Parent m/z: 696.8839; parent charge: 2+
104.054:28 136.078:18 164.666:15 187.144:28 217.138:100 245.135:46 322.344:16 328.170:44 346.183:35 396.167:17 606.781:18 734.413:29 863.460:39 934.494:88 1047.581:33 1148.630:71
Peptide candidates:
#1 MLTLAEIMETIK (very likely)
PTMs: none; Bonds covered: 5 of 11; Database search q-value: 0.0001
Identified fragments:
  217.138 a2
  934.494 y8
  1148.630 y10
  245.135 b2
  328.170 b3-H2O
  863.460 y7
  346.183 b3
  1047.581 y9
  734.413 y6
  104.054 imm. M

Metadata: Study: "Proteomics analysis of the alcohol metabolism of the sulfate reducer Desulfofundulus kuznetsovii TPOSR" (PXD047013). The sample is from Desulfofundulus sp. TPOSR. Conditions of this sample: strain: TPOSR (DSM 110707); genome: GCF_011393055.1; material: cells; treatment: lactate (20 mM) as electron donor; time: mid-exponential phase. The protein sample was treated with trypsin for digestion. Data were collected with HCD fragmentation on Orbitrap Exploris 480.